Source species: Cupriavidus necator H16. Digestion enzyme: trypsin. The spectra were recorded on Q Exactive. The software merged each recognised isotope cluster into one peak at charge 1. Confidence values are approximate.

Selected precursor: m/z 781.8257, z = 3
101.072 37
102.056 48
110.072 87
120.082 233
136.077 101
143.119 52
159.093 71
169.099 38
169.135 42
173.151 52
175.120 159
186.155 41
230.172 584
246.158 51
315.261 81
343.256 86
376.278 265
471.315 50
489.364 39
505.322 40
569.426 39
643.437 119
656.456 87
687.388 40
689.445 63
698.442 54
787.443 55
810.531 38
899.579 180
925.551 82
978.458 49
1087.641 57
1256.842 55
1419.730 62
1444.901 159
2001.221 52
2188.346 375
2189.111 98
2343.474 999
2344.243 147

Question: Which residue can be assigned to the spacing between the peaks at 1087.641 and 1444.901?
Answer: It works out to 357.260, which fits lysine (K) with a TMT 6/10/11-plex tag (residue mass 357.258).

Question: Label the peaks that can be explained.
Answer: 376.278 y1 +K[+229.1629], 505.322 y2 +Q[+0.9840], 689.445 y4 +AL, 899.579 y6 +PI, 1256.842 y7 +K[+229.1629], 2001.221 y14, 343.256 b1 +[+229.1629]-I, 471.315 b3 +GA, 698.442 b5 +LN, 1087.641 b8 +FLE, 1444.901 b9 +K[+229.1629], 315.261 a1, 2343.474 prec, 102.056 Imm-E, 120.082 Imm-F, 230.172 whole tag

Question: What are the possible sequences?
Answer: [+229.1629]-IGALNFLEK[+229.1629]PIALQ[+0.9840]K[+229.1629]
Chance of being right: 0.99

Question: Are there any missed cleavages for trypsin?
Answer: No.